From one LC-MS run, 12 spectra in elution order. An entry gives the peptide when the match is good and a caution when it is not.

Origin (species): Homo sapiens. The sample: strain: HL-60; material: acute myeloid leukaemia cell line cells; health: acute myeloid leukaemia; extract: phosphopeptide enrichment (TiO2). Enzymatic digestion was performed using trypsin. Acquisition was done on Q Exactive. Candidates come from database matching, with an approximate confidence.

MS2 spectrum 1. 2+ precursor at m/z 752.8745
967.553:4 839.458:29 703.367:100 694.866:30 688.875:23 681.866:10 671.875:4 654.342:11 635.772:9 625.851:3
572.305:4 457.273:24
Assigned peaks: 457.273 = y(5) | 572.305 = y(6) | 625.851 = y(13)(2+) | 654.342 = y(7)-NH3 | 839.458 = y(9) | 967.553 = y(10)
Top candidate: SS[+79.9663]PSVKPAVDPAAAK, probability 0.55 / S[+79.9663]SPSVKPAVDPAAAK, probability 0.20 / SSPS[+79.9663]VKPAVDPAAAK, probability 0.10
Same sequence; the site is what is uncertain.

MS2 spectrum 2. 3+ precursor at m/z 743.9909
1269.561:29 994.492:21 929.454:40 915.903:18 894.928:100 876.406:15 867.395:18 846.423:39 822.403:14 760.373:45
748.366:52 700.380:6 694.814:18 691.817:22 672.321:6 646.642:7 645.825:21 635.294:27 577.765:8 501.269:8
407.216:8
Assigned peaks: 577.765 = y(9)(2+) | 691.817 = y(11)(2+) | 748.366 = y(12)(2+) | 760.373 = y(6) | 846.423 = y(14)(2+) | 929.454 = y(16)-H3PO4(2+) | 994.492 = y(8) | 1269.561 = y(10)
Top candidate: NC[+57.0215]PS[+79.9663]PVLIDC[+57.0215]PHPNC[+57.0215]NKK, probability 0.90

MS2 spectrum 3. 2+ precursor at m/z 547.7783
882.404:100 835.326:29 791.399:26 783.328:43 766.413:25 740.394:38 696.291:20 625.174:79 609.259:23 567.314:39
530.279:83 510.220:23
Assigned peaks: 609.259 = y(5) | 696.291 = y(6) | 783.328 = y(7) | 882.404 = y(8)
Top candidate: LVVSSPTS[+79.9663]PK, probability 0.75 / LVVSSPT[+79.9663]SPK, probability 0.10 / LVVSS[+79.9663]PTSPK, probability 0.05
Same sequence; the site is what is uncertain.

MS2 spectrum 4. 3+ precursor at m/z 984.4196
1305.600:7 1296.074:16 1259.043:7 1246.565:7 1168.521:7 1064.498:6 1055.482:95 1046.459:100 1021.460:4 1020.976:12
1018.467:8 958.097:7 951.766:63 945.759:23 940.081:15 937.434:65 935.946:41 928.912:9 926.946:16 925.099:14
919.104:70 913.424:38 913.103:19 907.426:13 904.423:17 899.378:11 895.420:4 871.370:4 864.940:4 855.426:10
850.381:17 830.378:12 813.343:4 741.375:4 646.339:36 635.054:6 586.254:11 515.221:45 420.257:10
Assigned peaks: 515.221 = b(5) | 586.254 = b(6) | 646.339 = y(6) | 813.343 = y(7) | 830.378 = b(8) | 904.423 = y(17)-H3PO4(2+) | 928.912 = b(18)-H3PO4(2+) | 951.766 = p-H3PO4(3+) | 1020.976 = b(20)-H3PO4(2+) | 1046.459 = b(10)
Top candidate: RGEGDAPFSEPGTTS[+79.9663]TQRPSS[+79.9663]PETATK, probability 0.20 / RGEGDAPFSEPGTTSTQRPS[+79.9663]S[+79.9663]PETATK, probability 0.20 / RGEGDAPFSEPGT[+79.9663]TSTQRPSS[+79.9663]PETATK, probability 0.10 / RGEGDAPFSEPGTT[+79.9663]STQRPSS[+79.9663]PETATK, probability 0.10
Same sequence; the site is what is uncertain.

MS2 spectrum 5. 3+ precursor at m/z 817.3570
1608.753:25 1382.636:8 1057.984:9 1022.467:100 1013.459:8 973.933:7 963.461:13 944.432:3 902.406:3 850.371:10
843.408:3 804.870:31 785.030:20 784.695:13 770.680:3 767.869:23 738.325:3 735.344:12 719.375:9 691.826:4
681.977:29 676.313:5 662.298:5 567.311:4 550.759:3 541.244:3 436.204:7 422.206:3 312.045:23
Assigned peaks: 550.759 = y(9)(2+) | 691.826 = y(13)(2+) | 735.344 = y(6) | 784.695 = p-H3PO4(3+) | 785.030 = p-H3PO4(3+) isotope | 804.870 = y(15)(2+) | 850.371 = y(7) | 963.461 = y(8) | 973.933 = y(19)(2+) | 1013.459 = y(20)-H2O(2+) | 1022.467 = y(20)(2+) | 1057.984 = y(21)(2+) | 1382.636 = y(13) | 1608.753 = y(15)
Top candidate: AS[+79.9663]PAPGSGHPEGPGAHLDMNSLDR, probability 0.90

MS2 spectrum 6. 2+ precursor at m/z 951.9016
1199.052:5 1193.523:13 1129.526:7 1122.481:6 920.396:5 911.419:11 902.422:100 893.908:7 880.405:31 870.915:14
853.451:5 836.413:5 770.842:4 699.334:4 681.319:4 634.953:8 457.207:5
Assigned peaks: 457.207 = y(3) | 681.319 = y(5)-H2O | 699.334 = y(5) | 836.413 = y(6) | 1129.526 = y(9)-CH4SO | 1193.523 = y(9)
Top candidate: S[+79.9663]LDGASVNENHEIYM[+15.9949]K, probability 0.55 / SLDGAS[+79.9663]VNENHEIYM[+15.9949]K, probability 0.35
Same sequence; the site is what is uncertain.

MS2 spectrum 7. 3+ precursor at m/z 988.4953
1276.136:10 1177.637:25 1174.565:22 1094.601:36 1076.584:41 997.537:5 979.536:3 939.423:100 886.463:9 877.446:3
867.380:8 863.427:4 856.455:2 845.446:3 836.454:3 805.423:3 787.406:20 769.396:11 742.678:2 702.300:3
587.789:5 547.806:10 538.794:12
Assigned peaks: 538.794 = b(10)(2+) | 547.806 = y(10)(2+) | 769.396 = y(7)-H2O | 787.406 = y(7) | 886.463 = b(17)-H3PO4(2+) | 979.536 = y(9)-H2O | 997.537 = y(9) | 1076.584 = b(10) | 1094.601 = y(10) | 1177.637 = b(11) | 1276.136 = y(24)-H3PO4(2+)
Top candidate: VSKPSQLQAHTPASQQT[+79.9663]PPLPPYASPR, probability 0.40 / VSKPSQLQAHTPAS[+79.9663]QQTPPLPPYASPR, probability 0.10 / VSKPSQLQAHT[+79.9663]PASQQTPPLPPYASPR, probability 0.05
Same sequence; the site is what is uncertain.

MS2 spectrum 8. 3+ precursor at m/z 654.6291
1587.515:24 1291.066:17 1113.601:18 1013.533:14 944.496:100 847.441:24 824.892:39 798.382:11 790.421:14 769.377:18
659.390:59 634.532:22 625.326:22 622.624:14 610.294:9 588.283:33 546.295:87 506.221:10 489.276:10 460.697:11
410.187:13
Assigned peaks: 489.276 = y(4) | 546.295 = y(5) | 625.326 = y(12)-H3PO4(2+) | 790.421 = y(7) | 847.441 = y(8) | 944.496 = y(9)
Top candidate: TPQC[+57.0215]QHVS[+79.9663]PGMLGSINR, probability 0.98

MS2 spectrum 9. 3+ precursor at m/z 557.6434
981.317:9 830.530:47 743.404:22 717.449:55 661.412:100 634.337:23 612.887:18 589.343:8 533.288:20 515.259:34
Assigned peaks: 612.887 = y(11)(2+) | 661.412 = y(12)(2+) | 717.449 = y(6) | 743.404 = b(8)-H3PO4 | 830.530 = y(7)
Top candidate: AT[+79.9663]PPPSPLLSELLKK, probability 0.90

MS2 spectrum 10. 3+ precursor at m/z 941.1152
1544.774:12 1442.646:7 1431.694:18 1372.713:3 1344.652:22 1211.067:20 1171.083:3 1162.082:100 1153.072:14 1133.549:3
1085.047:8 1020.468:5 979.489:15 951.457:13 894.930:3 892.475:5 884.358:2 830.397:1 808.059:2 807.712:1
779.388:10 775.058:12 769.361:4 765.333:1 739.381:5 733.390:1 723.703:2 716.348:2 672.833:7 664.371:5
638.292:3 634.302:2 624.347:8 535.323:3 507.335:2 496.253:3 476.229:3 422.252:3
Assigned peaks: 476.229 = y(8)(2+) | 496.253 = y(4) | 535.323 = int. PGPLGI | 624.347 = y(5) | 672.833 = y(12)-H3PO4(2+) | 716.348 = y(13)-H3PO4(2+) | 739.381 = y(6) | 765.333 = y(13)(2+) | 830.397 = y(15)-H3PO4(2+) | 894.930 = y(16)-H3PO4(2+) | 951.457 = y(8) | 1020.468 = y(9)-H3PO4 | 1085.047 = y(20)-H3PO4(2+) | 1133.549 = y(10)-H3PO4 | 1162.082 = y(22)-H3PO4(2+) | 1211.067 = y(22)(2+) | 1344.652 = y(12)-H3PO4 | 1431.694 = y(13)-H3PO4 | 1442.646 = y(12) | 1544.774 = y(14)-H3PO4
Top candidate: ETAVPGPLGIEDISPNLS[+79.9663]PDDKSFSR, probability 0.99

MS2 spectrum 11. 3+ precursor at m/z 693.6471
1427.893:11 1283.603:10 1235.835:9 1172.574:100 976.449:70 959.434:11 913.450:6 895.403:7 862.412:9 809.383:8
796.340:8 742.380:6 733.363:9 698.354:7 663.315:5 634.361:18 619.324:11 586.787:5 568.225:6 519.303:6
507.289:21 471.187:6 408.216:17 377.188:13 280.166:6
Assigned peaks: 471.187 = b(4)-H3PO4 | 586.787 = y(10)(2+) | 619.324 = y(5) | 698.354 = y(12)-H2O(2+) | 733.363 = y(6) | 809.383 = b(7)-H3PO4 | 862.412 = y(7) | 959.434 = y(8)-NH3 | 976.449 = y(8) | 1172.574 = y(10) | 1283.603 = y(11)-NH3
Top candidate: [+42.0106]-MEVS[+79.9663]PLQPVNENMQVNK, probability 0.90

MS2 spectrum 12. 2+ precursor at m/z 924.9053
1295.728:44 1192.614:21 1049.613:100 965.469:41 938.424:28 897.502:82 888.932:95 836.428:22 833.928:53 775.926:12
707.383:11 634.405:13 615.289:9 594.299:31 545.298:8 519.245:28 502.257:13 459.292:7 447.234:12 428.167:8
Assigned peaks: 447.234 = y(3) | 519.245 = int. EEIF | 594.299 = y(4) | 707.383 = y(5) | 836.428 = y(6) | 965.469 = y(7) | 1192.614 = y(9)
Top candidate: EVSS[+79.9663]SSNLEEIFNWK, probability 0.30 / EVSSS[+79.9663]SNLEEIFNWK, probability 0.20 / EVSSSS[+79.9663]NLEEIFNWK, probability 0.20 / EVS[+79.9663]SSSNLEEIFNWK, probability 0.20
Same sequence; the site is what is uncertain.